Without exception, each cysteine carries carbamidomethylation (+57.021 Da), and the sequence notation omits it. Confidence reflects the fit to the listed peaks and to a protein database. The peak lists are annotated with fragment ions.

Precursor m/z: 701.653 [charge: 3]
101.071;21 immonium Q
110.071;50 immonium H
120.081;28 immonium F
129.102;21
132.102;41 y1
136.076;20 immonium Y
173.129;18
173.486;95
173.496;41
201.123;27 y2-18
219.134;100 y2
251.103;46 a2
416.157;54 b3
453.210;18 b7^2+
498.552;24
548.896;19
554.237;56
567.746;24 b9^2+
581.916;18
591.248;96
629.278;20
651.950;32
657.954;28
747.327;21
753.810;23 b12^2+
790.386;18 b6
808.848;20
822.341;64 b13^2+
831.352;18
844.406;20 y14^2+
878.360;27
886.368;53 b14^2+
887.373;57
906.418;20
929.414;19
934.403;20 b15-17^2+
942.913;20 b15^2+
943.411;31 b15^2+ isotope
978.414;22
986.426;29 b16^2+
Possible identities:
- DYHFKVDNDENEHQLSL | 99%
PTMs: none; Formula: C91H131N25O33; Calculated mass: 2101.9341 Da; Cleavages seen: 9 of 16; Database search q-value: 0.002; Source protein: Nucleophosmin (NPM1, P06748); Termini: one end was not made by the enzyme

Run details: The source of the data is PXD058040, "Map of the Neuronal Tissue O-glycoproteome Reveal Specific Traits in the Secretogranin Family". Taxonomy: Homo sapiens. Experimental condition: strain: SH-SY5Y; material: conditioned culture medium (secretome); genotype: wild type; medium: serum-free RPMI. Cleavage enzyme: trypsin. The instrument in this experiment was Orbitrap Fusion; ions were fragmented by HCD.